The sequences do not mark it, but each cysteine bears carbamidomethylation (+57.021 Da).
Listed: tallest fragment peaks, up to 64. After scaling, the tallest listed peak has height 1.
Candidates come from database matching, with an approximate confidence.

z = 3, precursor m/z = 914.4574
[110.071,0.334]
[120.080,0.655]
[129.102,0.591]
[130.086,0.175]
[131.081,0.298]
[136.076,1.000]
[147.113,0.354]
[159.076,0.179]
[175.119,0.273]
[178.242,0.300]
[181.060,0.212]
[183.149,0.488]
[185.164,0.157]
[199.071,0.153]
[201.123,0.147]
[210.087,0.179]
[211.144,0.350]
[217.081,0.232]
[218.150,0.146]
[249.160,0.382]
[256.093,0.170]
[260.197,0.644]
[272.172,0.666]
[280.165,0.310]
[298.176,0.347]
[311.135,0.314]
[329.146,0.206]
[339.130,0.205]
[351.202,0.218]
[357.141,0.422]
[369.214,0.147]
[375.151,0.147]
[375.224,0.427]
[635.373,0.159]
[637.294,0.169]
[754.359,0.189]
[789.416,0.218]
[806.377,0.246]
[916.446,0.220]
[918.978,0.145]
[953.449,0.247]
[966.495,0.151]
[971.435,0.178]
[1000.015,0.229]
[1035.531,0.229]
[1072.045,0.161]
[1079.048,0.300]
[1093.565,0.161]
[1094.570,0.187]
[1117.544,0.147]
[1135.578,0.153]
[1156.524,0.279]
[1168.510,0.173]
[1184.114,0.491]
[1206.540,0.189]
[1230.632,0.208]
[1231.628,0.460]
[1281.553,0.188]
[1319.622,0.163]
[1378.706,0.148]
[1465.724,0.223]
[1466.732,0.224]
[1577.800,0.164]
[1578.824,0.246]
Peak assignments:
m/z 147.113: y1+
m/z 260.197: y2+
m/z 375.224: y3+
m/z 635.373: y5+
m/z 1094.570: y9+
m/z 1231.628: y10+
m/z 1378.706: y11+
m/z 1465.724: y12+
m/z 1578.824: y13+
m/z 1000.015: y17++
m/z 1035.531: y18++
m/z 1079.048: y19++
m/z 1135.578: y20++
m/z 1184.114: y21++
m/z 217.081: b2+
m/z 375.151: b4+
m/z 129.102: y1-H2O+
m/z 130.086: y1-NH3+
m/z 199.071: b2-H2O+
m/z 256.093: b3-H2O+
m/z 357.141: b4-H2O+
m/z 131.081: internal-GT-CO
m/z 159.076: internal-GT
m/z 183.149: internal-PL-CO
m/z 201.123: internal-LS
m/z 211.144: internal-PL
m/z 280.165: internal-PLS-H2O
m/z 298.176: internal-PLS
m/z 369.214: internal-GTPL
m/z 110.071: imm(H)
m/z 120.080: imm(F)
m/z 136.076: imm(Y)
m/z 1466.732: y12+ 13C
Call: ESGTPLSAYSGILSFHQ(deam)SGWFIDLK - toss-up, 55%

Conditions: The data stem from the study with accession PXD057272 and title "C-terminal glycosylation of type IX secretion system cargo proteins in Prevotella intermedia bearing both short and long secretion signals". Species: Prevotella intermedia ATCC 25611 = DSM 20706. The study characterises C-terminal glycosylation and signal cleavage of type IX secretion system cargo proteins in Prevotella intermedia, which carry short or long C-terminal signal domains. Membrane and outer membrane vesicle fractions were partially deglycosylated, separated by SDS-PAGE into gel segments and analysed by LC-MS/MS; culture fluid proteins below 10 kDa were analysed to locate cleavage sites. Digestion: trypsin. Spectrometer: Orbitrap Fusion Lumos.